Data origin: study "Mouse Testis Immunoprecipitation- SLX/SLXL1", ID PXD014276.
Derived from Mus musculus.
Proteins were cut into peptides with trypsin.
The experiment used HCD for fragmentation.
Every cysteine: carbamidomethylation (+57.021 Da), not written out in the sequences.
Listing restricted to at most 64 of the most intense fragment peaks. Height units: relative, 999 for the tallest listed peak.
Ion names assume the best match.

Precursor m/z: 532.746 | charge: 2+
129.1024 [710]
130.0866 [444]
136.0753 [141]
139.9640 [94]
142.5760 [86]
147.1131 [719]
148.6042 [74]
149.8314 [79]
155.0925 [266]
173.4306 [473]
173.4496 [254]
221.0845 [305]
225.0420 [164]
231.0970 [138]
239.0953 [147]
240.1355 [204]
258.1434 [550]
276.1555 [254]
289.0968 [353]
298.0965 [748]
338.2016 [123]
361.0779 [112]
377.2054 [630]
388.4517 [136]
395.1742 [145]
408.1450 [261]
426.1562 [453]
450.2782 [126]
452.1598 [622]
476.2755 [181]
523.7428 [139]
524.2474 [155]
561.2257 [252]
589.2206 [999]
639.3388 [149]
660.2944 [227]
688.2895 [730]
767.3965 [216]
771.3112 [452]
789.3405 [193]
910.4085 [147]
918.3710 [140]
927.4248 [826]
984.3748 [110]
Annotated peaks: 147.1131 -> y1 +K | 276.1555 -> y2 +E | 377.2054 -> y3 +T | 476.2755 -> y4 +V | 639.3388 -> y5 +Y | 767.3965 -> y6 +Q | 927.4248 -> y7 +C | 298.0965 -> b2 +HC | 426.1562 -> b3 +Q | 589.2206 -> b4 +Y | 688.2895 -> b5 +V | 789.3405 -> b6 +T | 395.1742 -> b6(2+) | 918.3710 -> b7 +E | 129.1024 -> y1-H2O | 130.0866 -> y1-NH3 | 258.1434 -> y2-H2O | 910.4085 -> y7-NH3 | 408.1450 -> b3-H2O | 561.2257 -> a4 | 660.2944 -> a5 | 523.7428 -> p-H2O(2+) | 231.0970 -> int TE | 289.0968 -> int CQ | 452.1598 -> int CQY | 136.0753 -> immonium Y | 524.2474 -> p-H2O(2+) 13C
Hits:
- HCQYVTEK - 99%
Calculated mass: 1063.4757 Da; Cleavages seen: 7 of 7; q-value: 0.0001; From protein: Fructose-bisphosphate aldolase (Aldoart2, A6ZI47); Precursor neutral mass: 1063.477 Da; Residues whose order the peaks leave open: none